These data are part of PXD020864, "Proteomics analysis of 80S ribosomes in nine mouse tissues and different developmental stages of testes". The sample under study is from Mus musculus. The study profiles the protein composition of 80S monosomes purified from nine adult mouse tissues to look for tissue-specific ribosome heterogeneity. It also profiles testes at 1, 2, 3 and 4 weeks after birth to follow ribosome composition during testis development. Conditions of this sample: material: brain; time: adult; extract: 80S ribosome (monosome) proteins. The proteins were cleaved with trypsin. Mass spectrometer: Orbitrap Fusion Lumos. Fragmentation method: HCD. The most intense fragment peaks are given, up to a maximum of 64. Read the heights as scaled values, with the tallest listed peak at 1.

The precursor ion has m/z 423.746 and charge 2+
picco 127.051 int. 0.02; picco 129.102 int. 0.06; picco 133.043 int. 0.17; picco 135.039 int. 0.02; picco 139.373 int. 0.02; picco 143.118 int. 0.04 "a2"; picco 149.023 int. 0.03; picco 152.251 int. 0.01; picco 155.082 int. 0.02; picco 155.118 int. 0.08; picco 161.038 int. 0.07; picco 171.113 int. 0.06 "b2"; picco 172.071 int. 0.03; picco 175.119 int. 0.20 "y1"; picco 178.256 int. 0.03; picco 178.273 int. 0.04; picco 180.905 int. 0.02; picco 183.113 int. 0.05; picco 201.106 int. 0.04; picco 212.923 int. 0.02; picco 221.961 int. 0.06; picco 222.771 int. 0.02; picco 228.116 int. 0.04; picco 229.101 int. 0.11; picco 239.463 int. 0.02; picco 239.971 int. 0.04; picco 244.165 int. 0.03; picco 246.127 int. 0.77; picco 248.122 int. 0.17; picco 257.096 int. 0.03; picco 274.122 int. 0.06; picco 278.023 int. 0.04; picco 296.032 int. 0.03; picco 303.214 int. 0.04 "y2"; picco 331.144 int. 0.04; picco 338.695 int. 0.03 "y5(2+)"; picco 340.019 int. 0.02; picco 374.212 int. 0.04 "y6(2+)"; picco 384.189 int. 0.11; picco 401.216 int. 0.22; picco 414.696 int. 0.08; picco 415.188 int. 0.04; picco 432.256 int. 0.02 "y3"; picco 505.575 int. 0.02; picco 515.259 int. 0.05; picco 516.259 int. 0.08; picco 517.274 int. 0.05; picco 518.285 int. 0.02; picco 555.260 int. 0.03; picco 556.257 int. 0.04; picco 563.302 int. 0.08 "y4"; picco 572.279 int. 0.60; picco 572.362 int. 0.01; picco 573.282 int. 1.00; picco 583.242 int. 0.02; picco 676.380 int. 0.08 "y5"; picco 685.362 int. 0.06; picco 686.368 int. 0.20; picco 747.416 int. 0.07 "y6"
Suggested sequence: VALMEKR
Estimated confidence: 0.90
Molecular formula: C36H67N11O10S | Calculated mass: 845.4793 Da | Cleavages seen: 6 of 6 | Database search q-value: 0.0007 | Protein match: RUN domain-containing protein 3A (Rundc3a, O08576) | Organism: Mus musculus | Precursor neutral mass: 845.477 Da | Order not shown by the fragments: none
Likely interfering peptide: C[+57.0215]LGNPER/2 at m/z 423.20, with b2 274.122, b3 331.144, y3 401.216, y4 515.259, y5 572.279, y6 685.362